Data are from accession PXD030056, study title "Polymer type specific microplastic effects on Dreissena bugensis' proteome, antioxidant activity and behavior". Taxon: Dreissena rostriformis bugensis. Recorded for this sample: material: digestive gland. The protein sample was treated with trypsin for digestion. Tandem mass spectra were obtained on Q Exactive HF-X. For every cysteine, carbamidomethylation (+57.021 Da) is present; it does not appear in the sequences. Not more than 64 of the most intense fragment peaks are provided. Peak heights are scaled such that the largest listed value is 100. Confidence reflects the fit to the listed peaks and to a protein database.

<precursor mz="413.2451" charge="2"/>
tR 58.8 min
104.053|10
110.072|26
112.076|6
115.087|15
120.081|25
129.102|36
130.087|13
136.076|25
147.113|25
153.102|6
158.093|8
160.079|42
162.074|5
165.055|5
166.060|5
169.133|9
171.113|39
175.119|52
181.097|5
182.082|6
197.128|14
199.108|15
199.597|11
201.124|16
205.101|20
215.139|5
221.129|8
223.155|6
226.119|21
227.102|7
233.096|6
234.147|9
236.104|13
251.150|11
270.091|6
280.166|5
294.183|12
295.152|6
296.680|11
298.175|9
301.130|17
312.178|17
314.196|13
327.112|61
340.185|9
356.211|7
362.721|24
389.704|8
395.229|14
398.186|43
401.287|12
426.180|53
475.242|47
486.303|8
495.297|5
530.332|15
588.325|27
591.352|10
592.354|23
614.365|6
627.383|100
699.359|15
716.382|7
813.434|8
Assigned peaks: 175.119 -> y1 | 401.287 -> y3 | 530.332 -> y4 | 627.383 -> y5 | 314.196 -> y5++ | 362.721 -> y6++ | 199.108 -> b2 | 158.093 -> y1-NH3 | 181.097 -> b2-H2O | 171.113 -> a2 | 340.185 -> internal PEL
Call: TPPELLR
Confidence: 98%
Mods: none; Molecular formula: C37H64N10O11; Monoisotopic mass: 824.4756 Da; Intensity explained: 26%; Backbone bonds with an ion: 5 of 6; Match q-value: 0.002; Source protein: Polypeptide N-acetylgalactosaminyltransferase (DPMN_071351, A0A9D4BW62); Residues: 132-138; Precursor neutral mass: 824.476 Da; Order not shown by the fragments: none